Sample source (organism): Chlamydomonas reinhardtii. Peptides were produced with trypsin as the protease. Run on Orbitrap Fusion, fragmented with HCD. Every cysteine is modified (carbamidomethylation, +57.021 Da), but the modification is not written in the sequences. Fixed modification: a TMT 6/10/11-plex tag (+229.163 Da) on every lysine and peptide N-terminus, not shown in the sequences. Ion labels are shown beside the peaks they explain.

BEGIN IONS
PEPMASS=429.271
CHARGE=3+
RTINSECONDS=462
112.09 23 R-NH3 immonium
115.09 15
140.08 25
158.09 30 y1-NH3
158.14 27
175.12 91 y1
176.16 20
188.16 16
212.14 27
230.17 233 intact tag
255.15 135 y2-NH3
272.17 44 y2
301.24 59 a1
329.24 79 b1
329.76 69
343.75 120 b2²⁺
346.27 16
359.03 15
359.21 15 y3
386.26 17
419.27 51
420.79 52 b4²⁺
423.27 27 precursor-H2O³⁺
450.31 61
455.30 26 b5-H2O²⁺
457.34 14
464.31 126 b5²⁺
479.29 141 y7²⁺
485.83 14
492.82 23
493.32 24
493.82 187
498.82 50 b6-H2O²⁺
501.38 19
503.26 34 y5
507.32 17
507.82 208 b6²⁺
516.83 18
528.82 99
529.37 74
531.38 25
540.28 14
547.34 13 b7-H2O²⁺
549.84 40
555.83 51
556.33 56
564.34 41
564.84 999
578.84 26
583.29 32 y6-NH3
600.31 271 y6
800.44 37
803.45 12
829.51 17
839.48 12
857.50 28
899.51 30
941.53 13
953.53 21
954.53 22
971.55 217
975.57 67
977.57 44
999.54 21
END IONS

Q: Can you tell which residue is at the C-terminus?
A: Arginine, R.

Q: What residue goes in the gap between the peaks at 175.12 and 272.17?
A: Subtraction gives 97.05, which matches the residue mass of proline (P) (97.05).

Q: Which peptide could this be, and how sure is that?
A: VKPGSSPR
Posterior probability: 99%